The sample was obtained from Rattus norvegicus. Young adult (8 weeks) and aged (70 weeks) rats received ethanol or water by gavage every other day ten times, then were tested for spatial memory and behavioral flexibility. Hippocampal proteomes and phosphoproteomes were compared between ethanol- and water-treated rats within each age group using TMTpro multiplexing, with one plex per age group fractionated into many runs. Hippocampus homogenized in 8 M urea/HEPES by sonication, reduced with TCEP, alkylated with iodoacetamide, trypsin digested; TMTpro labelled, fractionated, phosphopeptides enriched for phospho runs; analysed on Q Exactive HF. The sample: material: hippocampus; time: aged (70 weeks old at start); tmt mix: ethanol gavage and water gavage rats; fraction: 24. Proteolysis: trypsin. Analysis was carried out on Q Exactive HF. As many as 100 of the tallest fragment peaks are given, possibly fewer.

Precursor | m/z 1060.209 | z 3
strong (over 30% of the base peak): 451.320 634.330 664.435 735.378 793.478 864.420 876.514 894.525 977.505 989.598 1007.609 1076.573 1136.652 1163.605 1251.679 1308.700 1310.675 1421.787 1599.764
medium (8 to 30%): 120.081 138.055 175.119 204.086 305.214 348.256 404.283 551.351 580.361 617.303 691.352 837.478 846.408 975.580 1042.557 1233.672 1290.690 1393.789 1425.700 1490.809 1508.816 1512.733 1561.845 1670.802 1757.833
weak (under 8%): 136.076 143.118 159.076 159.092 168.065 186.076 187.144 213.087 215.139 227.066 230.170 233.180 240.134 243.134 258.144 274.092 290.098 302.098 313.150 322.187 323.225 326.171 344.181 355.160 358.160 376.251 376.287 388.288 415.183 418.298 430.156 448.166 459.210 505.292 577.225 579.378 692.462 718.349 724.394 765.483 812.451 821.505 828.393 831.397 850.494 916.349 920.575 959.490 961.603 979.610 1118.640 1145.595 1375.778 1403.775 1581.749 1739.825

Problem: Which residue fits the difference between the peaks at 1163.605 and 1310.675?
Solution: A gap of 147.070 fits phenylalanine (F), residue mass 147.068.

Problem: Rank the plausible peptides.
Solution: {"(tmtpro)-VFLETLEDGISASSDFSVLETPSQFR": "99%"}

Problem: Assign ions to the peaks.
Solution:
* 120.081 = imm F
* 159.076 = int SA
* 175.119 = y1
* 187.144 = int TL-CO
* 215.139 = int TL
* 240.134 = int GIS-H2O
* 243.134 = int LE
* 258.144 = int GIS
* 290.098 = int SSD
* 302.098 = int EDG
* 305.214 = intact tag
* 313.150 = int PSQ
* 322.187 = y2
* 326.171 = int LET-H2O
* 344.181 = int LET
* 358.160 = int LED
* 376.287 = a1
* 404.283 = b1
* 415.183 = int LEDG
* 459.210 = int TLED
* 551.351 = b2
* 617.303 = y5-NH3
* 634.330 = y5
* 664.435 = b3
* 718.349 = y6-NH3
* 735.378 = y6
* 765.483 = a4
* 793.478 = b4
* 846.408 = y7-H2O
* 864.420 = y7
* 876.514 = b5-H2O
* 894.525 = b5
* 959.490 = y8-H2O
* 977.505 = y8
* 979.610 = a6
* 989.598 = b6-H2O
* 1007.609 = b6
* 1076.573 = y9
* 1118.640 = b7-H2O
* 1136.652 = b7
* 1145.595 = y10-H2O
* 1163.605 = y10
* 1233.672 = b8-H2O
* 1251.679 = b8
* 1290.690 = b9-H2O
* 1308.700 = b9
* 1310.675 = y11
* 1393.789 = a10
* 1403.775 = b10-H2O
* 1421.787 = b10
* 1425.700 = y12
* 1490.809 = b11-H2O
* 1508.816 = b11
* 1512.733 = y13
* 1561.845 = b12-H2O
* 1581.749 = y14-H2O
* 1599.764 = y14
* 1670.802 = y15
* 1739.825 = y16-H2O
* 1757.833 = y16